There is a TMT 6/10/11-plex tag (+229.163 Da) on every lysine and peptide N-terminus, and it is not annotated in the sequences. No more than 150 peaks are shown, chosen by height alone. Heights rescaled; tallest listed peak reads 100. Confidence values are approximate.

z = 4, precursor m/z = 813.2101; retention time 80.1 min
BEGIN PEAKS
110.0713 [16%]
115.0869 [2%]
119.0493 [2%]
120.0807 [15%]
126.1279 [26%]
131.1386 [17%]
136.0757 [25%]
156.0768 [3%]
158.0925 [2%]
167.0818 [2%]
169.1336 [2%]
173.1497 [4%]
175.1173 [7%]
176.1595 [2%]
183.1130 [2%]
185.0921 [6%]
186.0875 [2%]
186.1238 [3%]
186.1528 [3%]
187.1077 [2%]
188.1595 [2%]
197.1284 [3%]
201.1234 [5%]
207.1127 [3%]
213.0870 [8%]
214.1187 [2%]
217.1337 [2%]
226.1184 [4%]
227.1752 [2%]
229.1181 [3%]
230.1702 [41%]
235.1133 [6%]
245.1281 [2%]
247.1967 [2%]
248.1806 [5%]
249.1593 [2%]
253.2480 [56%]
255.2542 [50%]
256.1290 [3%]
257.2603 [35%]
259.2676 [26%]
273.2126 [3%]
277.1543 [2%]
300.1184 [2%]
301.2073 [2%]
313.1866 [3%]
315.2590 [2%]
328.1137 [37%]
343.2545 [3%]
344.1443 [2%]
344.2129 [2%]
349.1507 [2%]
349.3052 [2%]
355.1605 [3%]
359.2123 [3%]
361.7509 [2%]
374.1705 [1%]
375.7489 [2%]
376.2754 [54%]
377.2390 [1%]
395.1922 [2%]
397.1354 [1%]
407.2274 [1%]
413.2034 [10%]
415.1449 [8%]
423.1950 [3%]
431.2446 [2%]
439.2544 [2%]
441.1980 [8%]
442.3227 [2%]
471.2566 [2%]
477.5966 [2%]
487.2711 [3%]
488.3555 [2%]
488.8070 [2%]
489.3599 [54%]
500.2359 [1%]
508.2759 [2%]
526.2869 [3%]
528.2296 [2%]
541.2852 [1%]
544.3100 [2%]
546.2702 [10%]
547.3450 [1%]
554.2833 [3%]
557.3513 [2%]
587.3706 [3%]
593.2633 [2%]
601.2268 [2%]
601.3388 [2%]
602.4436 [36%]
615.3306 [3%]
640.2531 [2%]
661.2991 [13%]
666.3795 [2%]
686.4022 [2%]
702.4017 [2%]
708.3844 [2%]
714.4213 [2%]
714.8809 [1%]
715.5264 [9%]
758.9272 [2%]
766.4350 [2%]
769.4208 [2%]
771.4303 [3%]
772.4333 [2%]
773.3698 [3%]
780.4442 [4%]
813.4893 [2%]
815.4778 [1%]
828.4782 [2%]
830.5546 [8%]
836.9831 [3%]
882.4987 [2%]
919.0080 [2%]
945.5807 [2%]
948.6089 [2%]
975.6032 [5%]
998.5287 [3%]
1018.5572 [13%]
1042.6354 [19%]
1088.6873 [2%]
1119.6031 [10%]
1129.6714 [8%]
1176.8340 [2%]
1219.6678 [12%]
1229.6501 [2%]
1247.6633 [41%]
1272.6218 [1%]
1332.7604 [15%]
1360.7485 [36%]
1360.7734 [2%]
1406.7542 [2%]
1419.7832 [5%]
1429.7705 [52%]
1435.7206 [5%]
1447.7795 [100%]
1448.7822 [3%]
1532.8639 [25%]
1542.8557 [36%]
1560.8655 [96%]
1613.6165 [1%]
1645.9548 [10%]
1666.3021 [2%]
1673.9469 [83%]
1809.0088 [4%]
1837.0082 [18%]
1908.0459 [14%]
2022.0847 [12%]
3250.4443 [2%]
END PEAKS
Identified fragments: 376.2754 y1; 489.3599 y2; 602.4436 y3; 715.5264 y4; 830.5546 y5; 945.5807 y6; 1042.6354 y7; 1129.6714 y8; 344.2129 b1; 431.2446 b2; 546.2702 b3; 661.2991 b4; 1018.5572 b5; 1119.6031 b6; 1247.6633 b7; 1360.7485 b8; 1447.7795 b9; 1560.8655 b10; 1673.9469 b11; 1837.0082 b12; 919.0080 b12^2+; 1908.0459 b13; 2022.0847 b14; 1229.6501 b7-H2O; 615.3306 b7-H2O^2+; 1429.7705 b9-H2O; 1542.8557 b10-H2O; 828.4782 b11-H2O^2+; 1219.6678 a7; 1332.7604 a8; 1419.7832 a9; 1532.8639 a10; 1645.9548 a11; 1809.0088 a12; 158.0925 int(AN-CO); 167.0818 int(SP-H2O); 183.1130 int(IS-H2O); 185.0921 int(SP); 186.0875 int(AN); 186.1238 int(NV-CO); 187.1077 int(VS); 201.1234 int(IS); 213.0870 int(PD); 214.1187 int(NV); 227.1752 int(LL); 229.1181 int(DI); 249.1593 int(LY-CO); 277.1543 int(LY); 300.1184 int(SPD); 328.1137 int(PDD); 344.1443 int(DDI); 349.1507 int(YAN); 415.1449 int(SPDD); 441.1980 int(PDDI); 554.2833 int(PDDIL); 587.3706 int(KTQ); 702.4017 int(DKTQ); 136.0757 imm Y; 230.1702 cleaved tag; 126.1279 tag reporter; 131.1386 tag reporter; 1448.7822 b9 13C
Best hit: NSDDKTQISLLYANVSPDDILLK (confidence 99%)
PTMs: only the fixed ones | Molecular formula: C136[13C]12H244N31[15N]3O46 | Monoisotopic mass: 3248.8113 Da | Intensity explained: 72% | Bonds covered: 22 of 22 | Protein's organism: Pisum sativum | Order not fixed by the main ion series: none

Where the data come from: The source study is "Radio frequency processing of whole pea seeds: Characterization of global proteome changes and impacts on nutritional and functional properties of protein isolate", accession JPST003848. The sample material stems from Lathyrus oleraceus subsp. oleraceus. Experimental condition: material: seed protein isolate. Proteins were digested with trypsin. Spectra from Q Exactive.